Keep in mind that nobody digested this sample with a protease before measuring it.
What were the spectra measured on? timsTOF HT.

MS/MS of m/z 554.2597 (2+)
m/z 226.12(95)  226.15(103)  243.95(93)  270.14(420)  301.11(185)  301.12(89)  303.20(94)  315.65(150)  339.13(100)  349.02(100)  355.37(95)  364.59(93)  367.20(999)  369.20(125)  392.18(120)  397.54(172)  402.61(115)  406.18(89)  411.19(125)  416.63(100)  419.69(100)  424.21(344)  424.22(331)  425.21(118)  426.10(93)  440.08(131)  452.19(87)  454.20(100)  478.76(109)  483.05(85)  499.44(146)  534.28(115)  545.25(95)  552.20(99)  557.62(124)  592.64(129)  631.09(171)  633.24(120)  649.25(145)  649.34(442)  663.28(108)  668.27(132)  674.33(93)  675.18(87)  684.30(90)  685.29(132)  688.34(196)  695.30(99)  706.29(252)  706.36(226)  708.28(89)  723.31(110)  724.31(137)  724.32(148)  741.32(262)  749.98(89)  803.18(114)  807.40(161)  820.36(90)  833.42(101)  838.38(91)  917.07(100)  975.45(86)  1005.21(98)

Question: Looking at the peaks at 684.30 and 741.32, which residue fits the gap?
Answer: Peak-to-peak difference 57.02; matches glycine (G), residue mass 57.02.

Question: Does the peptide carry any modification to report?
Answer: The answer is no.

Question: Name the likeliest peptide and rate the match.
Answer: NGETGPQGPPGP
Conf.: confident, 99%
Other candidates: -

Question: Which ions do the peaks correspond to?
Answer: y3 270.14; b3 301.11; y4 367.20; y5 424.22; prec-H2O++ 545.25; y7 649.34; b7 684.30; y8 706.36; b8-H2O 723.31; b8 741.32; y9 807.40; b9-H2O 820.36; b9 838.38; y11-H2O 975.45

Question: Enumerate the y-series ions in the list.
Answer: y3, y4, y5, y7, y8 and y9.